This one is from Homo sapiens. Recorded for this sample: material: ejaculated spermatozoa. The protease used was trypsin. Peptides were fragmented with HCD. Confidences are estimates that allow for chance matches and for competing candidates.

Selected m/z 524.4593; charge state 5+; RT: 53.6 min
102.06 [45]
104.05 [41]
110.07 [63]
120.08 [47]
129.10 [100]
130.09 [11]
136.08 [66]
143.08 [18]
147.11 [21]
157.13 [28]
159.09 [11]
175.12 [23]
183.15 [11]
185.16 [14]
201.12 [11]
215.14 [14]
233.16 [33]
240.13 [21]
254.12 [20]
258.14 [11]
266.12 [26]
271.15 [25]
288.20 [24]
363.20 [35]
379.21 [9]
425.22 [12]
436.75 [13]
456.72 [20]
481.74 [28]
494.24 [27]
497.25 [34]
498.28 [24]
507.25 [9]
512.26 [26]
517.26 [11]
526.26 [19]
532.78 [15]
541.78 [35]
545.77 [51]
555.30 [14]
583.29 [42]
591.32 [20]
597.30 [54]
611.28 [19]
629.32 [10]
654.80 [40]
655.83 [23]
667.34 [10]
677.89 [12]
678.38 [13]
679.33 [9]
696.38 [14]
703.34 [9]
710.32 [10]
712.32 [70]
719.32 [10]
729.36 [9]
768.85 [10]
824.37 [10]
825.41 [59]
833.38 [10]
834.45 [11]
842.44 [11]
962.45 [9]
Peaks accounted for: 102.06 Imm-E, 104.05 Imm-M, 110.07 Imm-H, 136.08 Imm-Y, 175.12 y1, 240.13 int EK-H2O, 254.12 b2-NH3, 258.14 int EK, 266.12 int GAH, 271.15 b2, 363.20 y3, 379.21 int GAHL, 425.22 b4, 481.74 y8++, 494.24 b5-H2O, 512.26 b5, 517.26 y9++, 526.26 y4, 532.78 b10-H2O++, 541.78 b10++, 545.77 y10++, 555.30 a6, 583.29 b6, 591.32 b11++, 597.30 y5, 611.28 y11++, 654.80 y12++, 655.83 b12++, 679.33 y18+++, 696.38 b7, 710.32 y13-H2O++, 712.32 y6, 719.32 y13++, 768.85 y14++, 824.37 y15-H2O++, 825.41 b8, 833.38 y15++, 962.45 y8
Putative IDs:
1. NRPGSALEKEVESMGAHLN[+0.9840]AYSTR (firm)
Precursor error: +1.8 ppm
Backbone bonds with an ion: 19 of 23
Protein's organism: Homo sapiens